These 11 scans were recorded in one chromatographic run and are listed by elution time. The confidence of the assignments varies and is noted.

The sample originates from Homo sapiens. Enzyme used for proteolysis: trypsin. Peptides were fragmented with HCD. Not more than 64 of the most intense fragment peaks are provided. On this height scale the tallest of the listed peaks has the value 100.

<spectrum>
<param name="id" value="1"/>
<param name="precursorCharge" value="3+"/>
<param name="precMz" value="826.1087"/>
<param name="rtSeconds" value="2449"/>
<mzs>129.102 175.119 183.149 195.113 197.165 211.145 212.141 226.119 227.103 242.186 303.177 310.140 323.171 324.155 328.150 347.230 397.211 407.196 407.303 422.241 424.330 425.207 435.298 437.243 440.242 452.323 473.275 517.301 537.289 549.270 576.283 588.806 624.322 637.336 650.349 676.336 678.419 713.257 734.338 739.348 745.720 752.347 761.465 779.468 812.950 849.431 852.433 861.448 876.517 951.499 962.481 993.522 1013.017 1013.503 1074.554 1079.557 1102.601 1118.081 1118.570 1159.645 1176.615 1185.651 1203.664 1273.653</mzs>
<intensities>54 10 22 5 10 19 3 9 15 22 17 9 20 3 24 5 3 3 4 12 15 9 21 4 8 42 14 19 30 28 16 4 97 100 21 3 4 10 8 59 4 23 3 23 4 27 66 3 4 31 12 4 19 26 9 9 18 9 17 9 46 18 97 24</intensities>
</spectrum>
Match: KIPIPETPPQ[Deamidated]TPPQVLDSPHQR (99%)
Modifications: deamidation on Q10 | Theoretical neutral mass: 2475.3122 Da | Precursor error: -3.2 ppm | Bond coverage: 17 of 21
Annotated peaks: 175.119 [y1], 183.149 [IP-CO internal], 195.113 [PP internal], 211.145 [IP internal], 226.119 [PQ internal], 227.103 [PE internal], 242.186 [b2], 303.177 [y2], 310.140 [PET-H2O internal], 323.171 [PPQ internal], 324.155 [PPQ[Deamidated] internal], 328.150 [PET internal], 422.241 [PPQV internal], 424.330 [a4], 435.298 [b4-NH3], 437.243 [PIPE internal], 440.242 [y3], 452.323 [b4], 537.289 [y4], 588.806 [y10 2+], 624.322 [y5], 637.336 [y11 2+], 650.349 [PPQVLD internal], 678.419 [b6], 739.348 [y6], 745.720 [y20 3+], 779.468 [b7], 812.950 [b15 2+], 849.431 [y15 2+], 852.433 [y7], 876.517 [b8], 951.499 [y8], 1013.017 [y18 2+], 1079.557 [y9], 1102.601 [b10], 1118.081 [y20 2+], 1176.615 [y10], 1185.651 [b11-H2O], 1203.664 [b11], 1273.653 [y11]

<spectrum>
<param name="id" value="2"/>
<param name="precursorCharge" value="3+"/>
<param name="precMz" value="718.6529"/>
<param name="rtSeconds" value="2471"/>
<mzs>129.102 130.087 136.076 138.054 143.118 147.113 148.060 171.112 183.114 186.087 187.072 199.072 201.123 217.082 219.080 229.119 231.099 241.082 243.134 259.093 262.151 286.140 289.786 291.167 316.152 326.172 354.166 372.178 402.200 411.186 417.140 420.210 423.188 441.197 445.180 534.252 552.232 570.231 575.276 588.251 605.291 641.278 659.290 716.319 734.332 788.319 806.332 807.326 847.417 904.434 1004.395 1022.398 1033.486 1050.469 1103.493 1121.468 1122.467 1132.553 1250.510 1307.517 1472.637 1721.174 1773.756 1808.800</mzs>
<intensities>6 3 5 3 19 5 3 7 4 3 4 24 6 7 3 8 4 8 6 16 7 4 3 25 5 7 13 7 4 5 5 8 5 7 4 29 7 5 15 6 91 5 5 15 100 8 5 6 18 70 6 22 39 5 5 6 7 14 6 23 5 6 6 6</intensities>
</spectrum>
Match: EELSEAM[Oxidation]SEVEGLEANEGSK (99%)
Modifications: oxidation on M7 | Theoretical neutral mass: 2152.9318 Da | Precursor error: +2.4 ppm | Bond coverage: 15 of 19
Annotated peaks: 129.102 [y1-H2O], 130.087 [y1-NH3], 143.118 [GL-CO internal], 147.113 [y1], 171.112 [GL internal], 183.114 [LS-H2O internal], 186.087 [AN internal], 187.072 [EG internal], 199.072 [SE-H2O internal], 201.123 [LS internal], 217.082 [SE internal], 219.080 [AM[Oxidation] internal], 229.119 [EV internal], 231.099 [a2], 241.082 [b2-H2O], 243.134 [EL internal], 259.093 [b2], 286.140 [VEG internal], 291.167 [y3], 316.152 [SEV internal], 354.166 [b3-H2O], 372.178 [b3], 402.200 [y4-H2O], 420.210 [y4], 441.197 [b4-H2O], 534.252 [y5], 588.251 [b5], 605.291 [y6], 641.278 [b6-H2O], 659.290 [b6], 716.319 [y7-H2O], 734.332 [y7], 788.319 [b7-H2O], 806.332 [b7], 847.417 [y8], 904.434 [y9], 1004.395 [b9-H2O], 1022.398 [b9], 1033.486 [y10], 1121.468 [b10], 1122.467 [b10 M+1], 1132.553 [y11], 1250.510 [b11]

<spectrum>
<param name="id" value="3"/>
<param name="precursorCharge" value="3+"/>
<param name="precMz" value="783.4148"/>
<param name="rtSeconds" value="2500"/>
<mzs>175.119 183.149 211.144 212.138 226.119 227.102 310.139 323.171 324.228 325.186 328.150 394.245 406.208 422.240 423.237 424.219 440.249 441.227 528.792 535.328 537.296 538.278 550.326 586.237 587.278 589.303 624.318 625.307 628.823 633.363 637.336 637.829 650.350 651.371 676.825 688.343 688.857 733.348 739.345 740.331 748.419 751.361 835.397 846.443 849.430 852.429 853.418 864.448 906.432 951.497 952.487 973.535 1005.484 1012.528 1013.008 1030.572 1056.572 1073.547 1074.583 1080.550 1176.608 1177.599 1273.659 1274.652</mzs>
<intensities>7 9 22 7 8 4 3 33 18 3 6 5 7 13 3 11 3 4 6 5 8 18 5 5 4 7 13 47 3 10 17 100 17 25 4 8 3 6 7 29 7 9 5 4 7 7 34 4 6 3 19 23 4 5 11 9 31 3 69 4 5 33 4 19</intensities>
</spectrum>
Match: IPIPETPPQTPPQVLDSPHQ[Deamidated]R (98%)
Modifications: deamidation on Q20 | Theoretical neutral mass: 2347.2172 Da | Precursor error: +2.3 ppm | Bond coverage: 16 of 20
Annotated peaks: 175.119 [y1], 183.149 [a2], 211.144 [b2], 226.119 [PQ internal], 227.102 [PE internal], 310.139 [PET-H2O internal], 323.171 [PPQ internal], 324.228 [b3], 325.186 [PQV internal], 328.150 [PET internal], 422.240 [PPQV internal], 424.219 [TPPQ internal], 441.227 [y3], 535.328 [PPQVL internal], 538.278 [y4], 550.326 [b5], 589.303 [y10 2+], 625.307 [y5], 628.823 [y11-H2O 2+], 633.363 [b6-H2O], 637.829 [y11 2+], 650.350 [PPQVLD internal], 651.371 [b6], 688.343 [y12 2+], 740.331 [y6], 748.419 [b7], 835.397 [y7-H2O], 849.430 [y15 2+], 853.418 [y7], 952.487 [y8], 973.535 [b9], 1013.008 [y18 2+], 1056.572 [b10-H2O], 1074.583 [b10], 1080.550 [y9], 1177.599 [y10], 1274.652 [y11]

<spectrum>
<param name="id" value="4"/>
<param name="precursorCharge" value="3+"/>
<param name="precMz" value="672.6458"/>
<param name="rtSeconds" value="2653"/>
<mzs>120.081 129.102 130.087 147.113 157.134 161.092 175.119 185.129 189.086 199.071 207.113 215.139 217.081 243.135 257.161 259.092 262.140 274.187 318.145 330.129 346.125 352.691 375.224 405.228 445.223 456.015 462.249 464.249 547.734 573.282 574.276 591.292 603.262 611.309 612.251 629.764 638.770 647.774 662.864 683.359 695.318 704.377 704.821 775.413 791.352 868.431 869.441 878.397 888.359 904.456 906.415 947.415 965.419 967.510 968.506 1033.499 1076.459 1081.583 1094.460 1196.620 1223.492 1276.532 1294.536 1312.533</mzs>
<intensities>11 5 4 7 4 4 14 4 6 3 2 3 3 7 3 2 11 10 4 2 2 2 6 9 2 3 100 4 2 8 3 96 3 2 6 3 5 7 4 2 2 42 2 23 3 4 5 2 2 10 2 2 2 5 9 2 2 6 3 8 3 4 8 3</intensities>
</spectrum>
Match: TSFGSLTDSSEEALEGMVR (99%)
Modifications: none | Theoretical neutral mass: 2014.9154 Da | Precursor error: +0.1 ppm | Bond coverage: 10 of 18
Annotated peaks: 120.081 [immonium F], 157.134 [AL-CO internal], 161.092 [a2], 175.119 [y1], 185.129 [AL internal], 189.086 [b2], 199.071 [TD-H2O internal], 215.139 [LT internal], 217.081 [TD internal], 243.135 [LE internal], 257.161 [y2-NH3], 259.092 [EE internal], 274.187 [y2], 318.145 [b3-H2O], 330.129 [EEA internal], 346.125 [SEE internal], 352.691 [y6 2+], 405.228 [y3], 445.223 [y4-NH3], 462.249 [y4], 573.282 [y5-H2O], 591.292 [y5], 704.377 [y6], 775.413 [y7], 791.352 [b8-H2O], 878.397 [b9-H2O], 904.456 [y8], 965.419 [b10-H2O], 1033.499 [y9], 1094.460 [b11-H2O], 1294.536 [b13-H2O]

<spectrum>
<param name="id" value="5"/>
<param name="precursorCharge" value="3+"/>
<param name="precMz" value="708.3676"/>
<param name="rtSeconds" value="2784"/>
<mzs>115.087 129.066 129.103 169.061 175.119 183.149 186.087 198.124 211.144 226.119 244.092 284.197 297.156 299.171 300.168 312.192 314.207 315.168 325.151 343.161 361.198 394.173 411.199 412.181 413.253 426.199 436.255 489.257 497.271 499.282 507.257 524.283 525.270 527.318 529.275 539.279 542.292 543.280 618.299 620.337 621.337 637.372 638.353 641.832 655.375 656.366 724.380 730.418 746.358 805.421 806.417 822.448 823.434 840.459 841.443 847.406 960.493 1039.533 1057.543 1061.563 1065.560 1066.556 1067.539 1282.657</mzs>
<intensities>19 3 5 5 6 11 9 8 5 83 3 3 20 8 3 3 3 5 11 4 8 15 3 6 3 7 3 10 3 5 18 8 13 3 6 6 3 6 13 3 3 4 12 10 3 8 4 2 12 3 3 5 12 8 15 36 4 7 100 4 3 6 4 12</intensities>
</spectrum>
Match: QGGVSLLGQ[Deamidated]PQPLTQEQWR (90%); else Q[Deamidated]GGVSLLGQPQPLTQEQWR (5%)
Modifications: deamidation on Q9 | Theoretical neutral mass: 2122.0807 Da | Precursor error: +0.1 ppm | Bond coverage: 12 of 18
Annotated peaks (best match): 169.061 [b2-NH3], 175.119 [y1], 183.149 [PL-CO internal], 186.087 [b2], 198.124 [PQ-CO internal], 211.144 [PL internal], 226.119 [PQ internal], 284.197 [LLG internal], 312.192 [PLT internal], 314.207 [SLL internal], 325.151 [b4-NH3], 361.198 [y2], 411.199 [b5-H2O], 412.181 [b5-NH3], 436.255 [PQPL internal], 489.257 [y3], 524.283 [b6-H2O], 525.270 [b6-NH3], 529.275 [y8 2+], 542.292 [b6], 618.299 [y4], 637.372 [b7-H2O], 638.353 [b7-NH3], 641.832 [y10 2+], 655.375 [b7], 746.358 [y5], 823.434 [b9-H2O], 841.443 [b9], 847.406 [y6], 960.493 [y7], 1039.533 [y8-H2O], 1057.543 [y8], 1066.556 [b11], 1282.657 [y10]

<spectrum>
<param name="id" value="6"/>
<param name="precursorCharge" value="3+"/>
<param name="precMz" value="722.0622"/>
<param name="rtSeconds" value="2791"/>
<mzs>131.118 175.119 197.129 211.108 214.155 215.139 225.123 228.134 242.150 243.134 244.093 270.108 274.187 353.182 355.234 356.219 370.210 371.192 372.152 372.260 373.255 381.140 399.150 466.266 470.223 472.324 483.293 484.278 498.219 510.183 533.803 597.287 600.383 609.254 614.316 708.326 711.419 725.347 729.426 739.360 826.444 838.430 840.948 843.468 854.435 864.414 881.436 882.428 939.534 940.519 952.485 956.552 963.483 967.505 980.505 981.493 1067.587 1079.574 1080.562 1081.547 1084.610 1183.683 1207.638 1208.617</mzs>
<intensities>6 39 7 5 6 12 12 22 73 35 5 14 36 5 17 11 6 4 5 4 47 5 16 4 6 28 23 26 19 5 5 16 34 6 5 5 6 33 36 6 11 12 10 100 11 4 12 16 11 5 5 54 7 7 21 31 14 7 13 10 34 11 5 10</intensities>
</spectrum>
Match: LQIQPGDEVVQINEQVVVR picked at isotope +1 (85%)
Modifications: none | Theoretical neutral mass: 2162.1695 Da | Bond coverage: 14 of 18
Annotated peaks: 175.119 [y1], 214.155 [a2], 225.123 [b2-NH3], 228.134 [VQ internal], 242.150 [b2], 244.093 [NE internal], 270.108 [PGD internal], 274.187 [y2], 355.234 [b3], 370.210 [QIQ internal], 372.152 [NEQ internal], 373.255 [y3], 399.150 [PGDE internal], 466.266 [b4-NH3], 472.324 [y4], 483.293 [b4], 498.219 [PGDEV internal], 533.803 [y9-H2O 2+], 597.287 [PGDEVV internal], 600.383 [y5], 711.419 [y6-H2O], 729.426 [y6], 826.444 [y7-NH3], 840.948 [y15 2+], 843.468 [y7], 864.414 [b8-NH3], 881.436 [b8], 939.534 [y8-NH3], 956.552 [y8], 963.483 [b9-NH3], 980.505 [b9], 1067.587 [y9-NH3], 1079.574 [b10], 1084.610 [y9], 1183.683 [y10], 1207.638 [b11]

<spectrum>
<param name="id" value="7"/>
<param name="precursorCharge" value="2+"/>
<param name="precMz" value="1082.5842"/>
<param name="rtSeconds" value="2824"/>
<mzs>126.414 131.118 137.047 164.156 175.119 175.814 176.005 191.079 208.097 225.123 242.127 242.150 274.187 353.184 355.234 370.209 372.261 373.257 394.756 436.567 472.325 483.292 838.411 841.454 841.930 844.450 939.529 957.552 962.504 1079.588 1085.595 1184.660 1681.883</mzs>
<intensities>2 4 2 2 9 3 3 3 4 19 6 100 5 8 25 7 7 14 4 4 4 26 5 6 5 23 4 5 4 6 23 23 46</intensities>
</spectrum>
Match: LQIQPGDEVVQINEQ[Deamidated]VVVR (55%); else LQIQPGDEVVQIN[Deamidated]EQVVVR (45%)
Annotated peaks (best match): 175.119 [y1], 225.123 [b2-NH3], 242.150 [b2], 274.187 [y2], 355.234 [b3], 370.209 [QIQ internal], 373.257 [y3], 472.325 [y4], 483.292 [b4], 841.454 [y15 2+], 844.450 [y7], 939.529 [y8-H2O], 957.552 [y8], 962.504 [b9-H2O], 1079.588 [b10], 1085.595 [y9], 1184.660 [y10], 1681.883 [y15]

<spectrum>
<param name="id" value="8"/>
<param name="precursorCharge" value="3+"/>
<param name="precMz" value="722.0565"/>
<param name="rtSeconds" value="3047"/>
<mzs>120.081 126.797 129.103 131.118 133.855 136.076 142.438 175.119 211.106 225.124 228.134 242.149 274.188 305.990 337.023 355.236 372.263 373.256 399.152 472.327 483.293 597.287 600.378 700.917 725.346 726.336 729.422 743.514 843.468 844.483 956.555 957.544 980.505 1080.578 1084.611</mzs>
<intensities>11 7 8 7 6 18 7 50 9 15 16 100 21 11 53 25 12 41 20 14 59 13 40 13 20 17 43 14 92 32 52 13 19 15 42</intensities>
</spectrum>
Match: LQIQPGDEVVQINEQVVVR picked at isotope +1 (80%); else LQIQPGDEVVQ[Deamidated]INEQVVVR (10%)
Annotated peaks (best match): 175.119 [y1], 225.124 [b2-NH3], 228.134 [VQ internal], 242.149 [b2], 274.188 [y2], 355.236 [b3], 373.256 [y3], 399.152 [PGDE internal], 472.327 [y4], 483.293 [b4], 597.287 [PGDEVV internal], 600.378 [y5], 729.422 [y6], 843.468 [y7], 956.555 [y8], 980.505 [b9], 1084.611 [y9]

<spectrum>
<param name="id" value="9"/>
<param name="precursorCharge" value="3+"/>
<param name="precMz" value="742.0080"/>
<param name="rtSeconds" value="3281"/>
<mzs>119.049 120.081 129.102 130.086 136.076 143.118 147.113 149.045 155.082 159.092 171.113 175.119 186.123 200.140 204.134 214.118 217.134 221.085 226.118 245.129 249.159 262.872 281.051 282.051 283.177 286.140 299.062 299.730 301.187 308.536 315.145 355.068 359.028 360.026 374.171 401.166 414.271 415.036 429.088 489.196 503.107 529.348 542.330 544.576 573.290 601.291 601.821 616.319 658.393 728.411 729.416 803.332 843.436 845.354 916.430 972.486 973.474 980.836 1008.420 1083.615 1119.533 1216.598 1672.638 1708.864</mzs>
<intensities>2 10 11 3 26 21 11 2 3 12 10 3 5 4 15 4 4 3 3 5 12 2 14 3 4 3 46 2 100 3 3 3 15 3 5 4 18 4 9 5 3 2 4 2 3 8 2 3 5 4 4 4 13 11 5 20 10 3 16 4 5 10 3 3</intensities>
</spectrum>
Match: GLDDSLQ[Deamidated]DYPFEDWQLPGK (99%)
Modifications: deamidation on Q7 | Theoretical neutral mass: 2223.0008 Da | Precursor error: +0.6 ppm | Bond coverage: 13 of 18
Annotated peaks: 120.081 [immonium F], 129.102 [y1-H2O], 130.086 [y1-NH3], 136.076 [immonium Y], 143.118 [a2], 147.113 [y1], 155.082 [PG internal], 159.092 [immonium W], 171.113 [b2], 186.123 [y2-H2O], 204.134 [y2], 217.134 [PF-CO internal], 245.129 [PF internal], 283.177 [y3-H2O], 286.140 [b3], 301.187 [y3], 315.145 [WQ internal], 374.171 [PFE internal], 401.166 [b4], 414.271 [y4], 489.196 [PFED internal], 542.330 [y5], 728.411 [y6], 803.332 [PFEDWQ internal], 843.436 [y7], 845.354 [b8], 972.486 [y8], 1008.420 [b9], 1216.598 [y10]

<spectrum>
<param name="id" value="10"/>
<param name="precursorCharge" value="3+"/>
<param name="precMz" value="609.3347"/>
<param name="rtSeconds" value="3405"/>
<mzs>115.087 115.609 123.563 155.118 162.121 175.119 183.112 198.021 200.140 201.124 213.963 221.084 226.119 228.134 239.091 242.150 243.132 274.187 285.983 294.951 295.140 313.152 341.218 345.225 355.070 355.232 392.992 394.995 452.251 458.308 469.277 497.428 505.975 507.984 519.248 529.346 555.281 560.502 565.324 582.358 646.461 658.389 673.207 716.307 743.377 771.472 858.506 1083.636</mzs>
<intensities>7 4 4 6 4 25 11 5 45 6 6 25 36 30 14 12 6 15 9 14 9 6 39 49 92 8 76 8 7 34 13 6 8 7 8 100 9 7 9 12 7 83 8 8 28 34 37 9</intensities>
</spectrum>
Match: NLLQLC[Carbamidomethyl]PQ[Deamidated]SLEALAVR (75%); else NLLQLC[Carbamidomethyl]PQSLEALAVR picked at isotope +1 (20%)
Annotated peaks (best match): 175.119 [y1], 183.112 [SL-H2O internal], 200.140 [a2], 201.124 [SL internal], 228.134 [b2], 242.150 [LQ internal], 243.132 [LE internal], 274.187 [y2], 341.218 [b3], 345.225 [y3], 355.232 [LLQ internal], 452.251 [b4-NH3], 458.308 [y4], 469.277 [b4], 529.346 [y5], 582.358 [b5], 658.389 [y6], 771.472 [y7], 858.506 [y8]

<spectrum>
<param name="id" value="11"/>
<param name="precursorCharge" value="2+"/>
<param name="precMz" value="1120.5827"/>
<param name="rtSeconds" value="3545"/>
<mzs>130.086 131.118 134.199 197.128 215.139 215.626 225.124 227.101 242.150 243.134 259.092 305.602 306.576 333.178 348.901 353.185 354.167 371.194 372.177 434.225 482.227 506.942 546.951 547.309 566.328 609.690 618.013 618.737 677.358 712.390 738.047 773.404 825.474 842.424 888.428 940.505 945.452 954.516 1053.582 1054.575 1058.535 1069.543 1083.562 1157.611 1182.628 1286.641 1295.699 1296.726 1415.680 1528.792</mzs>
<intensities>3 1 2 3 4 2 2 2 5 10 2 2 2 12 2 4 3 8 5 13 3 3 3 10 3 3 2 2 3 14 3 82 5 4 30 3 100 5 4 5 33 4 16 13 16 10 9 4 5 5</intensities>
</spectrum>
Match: LQELQ[Deamidated]VLEEVLGDPELTGEK (85%); else LQ[Deamidated]ELQVLEEVLGDPELTGEK (15%)
Modifications: deamidation on Q5 | Theoretical neutral mass: 2239.1471 Da | Precursor error: +1.7 ppm | Bond coverage: 13 of 19
Annotated peaks (best match): 130.086 [y1-NH3], 197.128 [LT-H2O internal], 215.139 [LT internal], 225.124 [b2-NH3], 227.101 [PE internal], 242.150 [b2], 243.134 [EL internal], 259.092 [EE internal], 333.178 [y3], 353.185 [b3-H2O], 354.167 [b3-NH3], 371.194 [b3], 372.177 [ELQ[Deamidated] internal], 434.225 [y4], 547.309 [y5], 712.390 [b6], 773.404 [y7], 825.474 [b7], 888.428 [y8], 945.452 [y9], 954.516 [b8], 1058.535 [y10], 1083.562 [b9], 1157.611 [y11], 1182.628 [b10], 1286.641 [y12], 1295.699 [b11], 1415.680 [y13], 1528.792 [y14]